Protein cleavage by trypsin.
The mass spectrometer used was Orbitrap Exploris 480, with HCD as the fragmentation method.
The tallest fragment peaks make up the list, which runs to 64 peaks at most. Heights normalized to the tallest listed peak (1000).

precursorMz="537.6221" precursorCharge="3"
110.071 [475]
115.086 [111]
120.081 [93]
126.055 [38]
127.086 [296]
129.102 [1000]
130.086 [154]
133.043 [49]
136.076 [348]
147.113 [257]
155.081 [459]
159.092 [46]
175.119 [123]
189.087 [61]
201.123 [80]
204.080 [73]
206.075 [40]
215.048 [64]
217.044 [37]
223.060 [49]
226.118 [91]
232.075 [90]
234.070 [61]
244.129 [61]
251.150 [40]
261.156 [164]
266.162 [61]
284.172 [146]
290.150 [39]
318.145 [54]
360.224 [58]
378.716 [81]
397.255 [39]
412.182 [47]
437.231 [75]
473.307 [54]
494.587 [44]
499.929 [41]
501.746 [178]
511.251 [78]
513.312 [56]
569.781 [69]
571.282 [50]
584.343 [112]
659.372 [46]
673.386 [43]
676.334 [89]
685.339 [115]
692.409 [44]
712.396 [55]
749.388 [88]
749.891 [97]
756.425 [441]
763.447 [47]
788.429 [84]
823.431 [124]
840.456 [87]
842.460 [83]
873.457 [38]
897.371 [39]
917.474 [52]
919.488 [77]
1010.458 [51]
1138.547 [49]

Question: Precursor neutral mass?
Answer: In daltons, 1609.844, from (m/z − 1.00728) × 3.

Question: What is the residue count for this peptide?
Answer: It contains 13 residues.

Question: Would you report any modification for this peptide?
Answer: No.

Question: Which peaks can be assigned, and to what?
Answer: 147.113 y1 +K | 261.156 y2 +N | 360.224 y3 +V | 473.307 y4 +L | 788.429 y6 +WE | 917.474 y7 +E | 571.282 y9++ +SH | 685.339 y11++ +EV | 749.388 y12++ +K | 499.929 y12+++ | 823.431 b7 | 1138.547 b9 +WE | 569.781 b9++ | 129.102 y1-H2O | 130.086 y1-NH3 | 244.129 y2-NH3 | 584.343 y5-H2O | 676.334 y11-H2O++ | 110.071 imm(H) | 159.092 imm(W) | 749.891 y12++ iso1

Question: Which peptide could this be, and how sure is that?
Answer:
#1 IKEVSHEWELVNK, probability 99%